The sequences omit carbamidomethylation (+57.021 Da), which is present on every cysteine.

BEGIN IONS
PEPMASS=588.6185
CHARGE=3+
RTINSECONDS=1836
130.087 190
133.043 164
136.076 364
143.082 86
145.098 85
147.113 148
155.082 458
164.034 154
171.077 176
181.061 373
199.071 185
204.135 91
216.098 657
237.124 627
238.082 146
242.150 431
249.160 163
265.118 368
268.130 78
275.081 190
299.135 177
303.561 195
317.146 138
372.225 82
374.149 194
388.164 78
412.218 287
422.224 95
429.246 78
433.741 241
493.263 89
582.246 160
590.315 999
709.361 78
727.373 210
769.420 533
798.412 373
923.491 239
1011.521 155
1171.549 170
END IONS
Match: SQTYICNVAHPASSTK (99%)
Molecular formula: C74H118N22O26S
Monoisotopic mass: 1762.8308 Da
Precursor error: +1.6 ppm
Residues the ladder does not order: S1-Q2, Y4-I5, N7-V8, S13-T15
Fragment assignments: y(6)+ (590.32); b(2)+ (216.10); internal-TY-CO (237.12); y(8)+ (798.41); internal-TY (265.12); Imm-Y (136.08); y(7)+ (727.37); internal-CNV (374.15); internal-CN (275.08); y(1)-NH3+ (130.09); b(2)-NH3+ (199.07); b(3)-H2O+ (299.14); y(11)+ (1171.55); Imm-C(cam) (133.04); y(10)+ (1011.52); y(1)+ (147.11); b(3)+ (317.15); y(4)+ (422.22); y(5)+ (493.26); internal-ICN (388.16); y(7)-H2O+ (709.36)

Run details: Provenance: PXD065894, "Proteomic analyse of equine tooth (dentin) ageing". The sample was prepared from Equus caballus. Sample conditions: material: dentin. Cleaved with trypsin. MS used: Q Exactive HF.